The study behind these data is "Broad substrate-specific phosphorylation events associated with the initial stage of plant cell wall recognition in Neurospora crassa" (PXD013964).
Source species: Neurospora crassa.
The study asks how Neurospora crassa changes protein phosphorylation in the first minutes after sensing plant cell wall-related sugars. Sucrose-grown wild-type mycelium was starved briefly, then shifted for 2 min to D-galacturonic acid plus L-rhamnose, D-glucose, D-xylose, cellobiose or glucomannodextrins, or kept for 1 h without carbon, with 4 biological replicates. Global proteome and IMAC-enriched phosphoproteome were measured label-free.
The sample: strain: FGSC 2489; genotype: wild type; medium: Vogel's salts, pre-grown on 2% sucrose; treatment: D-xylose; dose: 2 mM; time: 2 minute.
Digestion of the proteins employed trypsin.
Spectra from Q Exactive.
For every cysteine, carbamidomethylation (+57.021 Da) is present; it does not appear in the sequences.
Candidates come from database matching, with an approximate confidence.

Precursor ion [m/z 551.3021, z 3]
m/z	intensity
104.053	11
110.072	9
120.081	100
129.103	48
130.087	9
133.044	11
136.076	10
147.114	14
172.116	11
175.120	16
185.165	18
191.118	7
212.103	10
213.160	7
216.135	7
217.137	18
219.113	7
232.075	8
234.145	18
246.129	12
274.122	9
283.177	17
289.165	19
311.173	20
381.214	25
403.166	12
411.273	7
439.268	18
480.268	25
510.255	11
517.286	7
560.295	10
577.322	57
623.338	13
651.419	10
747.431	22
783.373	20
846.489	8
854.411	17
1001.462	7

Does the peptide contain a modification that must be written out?
The answer is no.

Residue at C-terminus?
K, that is, lysine.

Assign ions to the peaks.
147.114 (y1 +K); 234.145 (y2 +S); 381.214 (y3 +F); 510.255 (y4 +E); 623.338 (y5 +L); 783.373 (y6 +C); 854.411 (y7 +A); 1001.462 (y8 +F); 213.160 (b2 +VL); 651.419 (b7); 129.103 (y1-H2O); 130.087 (y1-NH3); 216.135 (y2-H2O); 185.165 (a2); 191.118 (internal FA-CO); 212.103 (internal PGG); 219.113 (internal FA); 232.075 (internal AC); 246.129 (internal CL-CO); 274.122 (internal CL); 283.177 (internal KPG); 311.173 (internal PGGV); 403.166 (internal CLE); 120.081 (imm. F); 133.044 (imm. C(cam))

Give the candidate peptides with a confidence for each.
VLKPGGVFACLEFSK 0.99